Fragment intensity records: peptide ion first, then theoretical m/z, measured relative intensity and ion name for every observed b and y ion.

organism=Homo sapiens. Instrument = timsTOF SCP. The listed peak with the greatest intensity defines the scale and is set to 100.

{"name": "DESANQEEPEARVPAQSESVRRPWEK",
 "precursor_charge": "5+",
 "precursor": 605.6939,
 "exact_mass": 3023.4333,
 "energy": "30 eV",
 "ms2": {"1668.882": [7, "y14+"], "834.944": [83, "y14++"], "785.410": [63, "y13++"], "645.247": [64, "b6+"], "637.336": [83, "y10++"], "593.820": [83, "y9++"], "559.287": [100, "y4+"], "529.299": [73, "y8++"], "517.189": [42, "b5+"], "332.109": [75, "b3+"], "245.077": [35, "b2+"]}}

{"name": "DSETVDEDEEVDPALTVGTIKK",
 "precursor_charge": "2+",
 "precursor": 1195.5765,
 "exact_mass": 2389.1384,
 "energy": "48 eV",
 "ms2": {"1241.746": [57, "y12+"], "1027.651": [30, "y10+"], "776.294": [100, "b7+"], "746.477": [58, "y7+"], "647.252": [83, "b6+"]}}

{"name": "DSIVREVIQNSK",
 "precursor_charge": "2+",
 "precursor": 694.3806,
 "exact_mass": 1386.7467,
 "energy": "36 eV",
 "ms2": {"1154.616": [63, "b10+"], "1072.611": [42, "y9+"], "1040.573": [52, "b9+"], "973.543": [61, "y8+"], "912.515": [89, "b8+"], "817.441": [74, "y7+"], "799.431": [37, "b7+"], "700.362": [69, "b6+"], "589.330": [81, "y5+"], "571.320": [63, "b5+"], "476.246": [98, "y4+"], "415.219": [61, "b4+"], "348.188": [100, "y3+"], "316.150": [44, "b3+"], "234.145": [61, "y2+"]}}

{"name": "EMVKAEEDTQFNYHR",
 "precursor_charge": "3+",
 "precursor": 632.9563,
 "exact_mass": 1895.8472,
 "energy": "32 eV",
 "ms2": {"1161.509": [20, "b10+"], "1033.451": [51, "b9+"], "932.403": [24, "b8+"], "864.411": [12, "y6+"], "818.889": [81, "y13++"], "817.376": [45, "b7+"], "769.355": [89, "y12++"], "736.353": [95, "y5+"], "705.308": [42, "y11++"], "688.333": [21, "b6+"], "669.789": [51, "y10++"], "589.284": [74, "y4+"], "559.291": [55, "b5+"], "540.747": [98, "y8++"], "488.254": [57, "b4+"], "483.233": [100, "y7++"], "475.241": [50, "y3+"], "432.709": [84, "y6++"], "368.680": [71, "y5++"], "312.178": [49, "y2+"], "295.146": [35, "y4++"]}}

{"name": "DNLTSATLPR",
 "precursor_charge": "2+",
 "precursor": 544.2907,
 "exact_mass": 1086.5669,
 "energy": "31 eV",
 "ms2": {"858.504": [57, "y8+"], "745.420": [81, "y7+"], "644.373": [60, "y6+"], "557.341": [64, "y5+"], "486.303": [75, "y4+"], "444.209": [66, "b4+"], "343.161": [100, "b3+"], "272.172": [78, "y2+"], "230.077": [69, "b2+"]}}

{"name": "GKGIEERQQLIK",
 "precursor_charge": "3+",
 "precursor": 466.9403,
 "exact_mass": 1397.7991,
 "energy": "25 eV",
 "ms2": {"1139.617": [53, "b10+"], "898.474": [32, "b8+"], "607.349": [100, "y10++"], "578.838": [39, "y9++"], "570.312": [69, "b10++"], "522.296": [63, "y8++"], "513.770": [52, "b9++"], "485.272": [35, "b5+"], "393.253": [27, "y6++"], "373.281": [34, "y3+"], "260.197": [40, "y2+"]}}

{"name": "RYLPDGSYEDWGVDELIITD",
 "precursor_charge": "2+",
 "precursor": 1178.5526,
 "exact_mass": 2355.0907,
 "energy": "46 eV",
 "ms2": {"1196.522": [70, "b10+"], "645.336": [62, "b5+"], "574.345": [100, "y5+"], "461.261": [66, "y4+"], "433.256": [33, "b3+"], "348.177": [38, "y3+"]}}

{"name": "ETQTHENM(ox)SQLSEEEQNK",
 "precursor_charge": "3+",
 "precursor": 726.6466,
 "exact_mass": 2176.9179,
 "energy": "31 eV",
 "ms2": {"1024.945": [12, "y17++"], "976.458": [37, "y8+"], "863.374": [41, "y7+"], "776.342": [35, "y6+"], "658.283": [66, "b11++"], "647.299": [35, "y5+"], "601.741": [37, "b10++"], "552.762": [100, "y9++"], "518.257": [44, "y4+"], "494.195": [16, "b8++"], "488.733": [77, "y8++"], "432.191": [97, "y7++"], "420.678": [81, "b7++"], "261.156": [50, "y2+"]}}

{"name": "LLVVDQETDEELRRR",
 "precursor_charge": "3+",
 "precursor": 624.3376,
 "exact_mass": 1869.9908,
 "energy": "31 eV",
 "ms2": {"973.517": [39, "y7+"], "879.461": [49, "y14++"], "822.919": [100, "y13++"], "773.384": [58, "y12++"], "723.850": [57, "y11++"], "666.337": [54, "y10++"], "537.786": [54, "y8++"], "365.228": [49, "y5++"], "326.244": [36, "b3+"], "227.175": [65, "b2+"]}}